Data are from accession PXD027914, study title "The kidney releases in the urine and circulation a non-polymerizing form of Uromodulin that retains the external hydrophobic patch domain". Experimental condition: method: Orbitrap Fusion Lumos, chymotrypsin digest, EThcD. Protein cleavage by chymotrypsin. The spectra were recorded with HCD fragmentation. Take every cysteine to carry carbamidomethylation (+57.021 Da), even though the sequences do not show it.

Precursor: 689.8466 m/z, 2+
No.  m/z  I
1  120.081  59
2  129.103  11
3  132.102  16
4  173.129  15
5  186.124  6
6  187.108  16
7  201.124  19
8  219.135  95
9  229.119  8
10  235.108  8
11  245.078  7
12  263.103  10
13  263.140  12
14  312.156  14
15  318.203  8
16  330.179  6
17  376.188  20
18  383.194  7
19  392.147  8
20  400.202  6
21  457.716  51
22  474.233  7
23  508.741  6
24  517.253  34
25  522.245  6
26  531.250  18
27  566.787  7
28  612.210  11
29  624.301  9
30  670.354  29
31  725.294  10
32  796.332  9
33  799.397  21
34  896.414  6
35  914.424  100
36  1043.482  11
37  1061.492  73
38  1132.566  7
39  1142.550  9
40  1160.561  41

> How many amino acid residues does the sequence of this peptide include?
Length: 14 residues.

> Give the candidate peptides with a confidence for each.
{"SGGKSGPVEDFVSL": "99%"}

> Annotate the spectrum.
132.10 y1, 219.14 y2, 318.20 y3, 330.18 b4, 474.23 b6, 670.35 b8, 799.40 b9, 400.20 b9++, 914.42 b10, 457.72 b10++, 1061.49 b11, 531.25 b11++, 1160.56 b12, 624.30 b13++, 201.12 y2-H2O, 896.41 b10-H2O, 1043.48 b11-H2O, 522.25 b11-H2O++, 1142.55 b12-H2O, 1132.57 a12, 186.12 internal GK, 187.11 internal VS, 229.12 internal VE, 235.11 internal DF-CO, 245.08 internal ED, 263.10 internal DF, 383.19 internal GPVE, 392.15 internal EDF, 120.08 Imm-F

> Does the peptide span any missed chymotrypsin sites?
Cleavage was missed after F11, for a total of 1.

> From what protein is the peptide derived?
Basement membrane-specific heparan sulfate proteoglycan core protein (HSPG2, P98160), residues 3969 to 3982.